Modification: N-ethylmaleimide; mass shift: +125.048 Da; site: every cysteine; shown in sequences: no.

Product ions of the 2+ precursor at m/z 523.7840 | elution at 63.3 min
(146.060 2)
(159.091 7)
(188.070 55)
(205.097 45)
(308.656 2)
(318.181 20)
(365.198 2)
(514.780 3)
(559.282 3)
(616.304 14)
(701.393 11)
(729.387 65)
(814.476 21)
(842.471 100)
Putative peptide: RTATEGLLW, 0.99
Modified residues: none; Calculated mass: 1045.5556 Da; Matched intensity: 84%; Bonds covered: 4 of 8; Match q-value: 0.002; Neutral mass: 1045.553 Da; Termini: one end was not made by the enzyme; Stretches of unproven order: R1-E5
Peak annotations: b(8) at 842.47, b(7) at 729.39, y(1) at 205.10, a(8) at 814.48, y(2) at 318.18, b(6) at 616.30, a(7) at 701.39, immonium W at 159.09, b(5) at 559.28, prec-H2O^2 at 514.78, b(7)^2 at 365.20, b(6)^2 at 308.66

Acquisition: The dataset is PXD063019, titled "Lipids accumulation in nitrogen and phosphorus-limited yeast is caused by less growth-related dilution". Species in the dataset: Yarrowia lipolytica and Rhodotorula toruloides. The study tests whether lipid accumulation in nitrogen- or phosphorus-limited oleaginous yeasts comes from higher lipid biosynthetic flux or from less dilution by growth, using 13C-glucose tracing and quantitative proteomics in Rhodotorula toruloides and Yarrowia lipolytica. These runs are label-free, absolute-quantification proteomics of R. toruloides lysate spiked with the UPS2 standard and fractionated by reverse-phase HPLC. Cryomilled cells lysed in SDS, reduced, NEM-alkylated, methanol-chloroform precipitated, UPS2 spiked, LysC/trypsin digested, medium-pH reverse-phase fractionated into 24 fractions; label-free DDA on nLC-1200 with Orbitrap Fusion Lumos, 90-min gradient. Recorded for this sample: strain: IFO0880; material: cells; method: label-free data-dependent acquisition, Orbitrap Fusion Lumos. Protease used: trypsin. Ion dissociation was performed by HCD.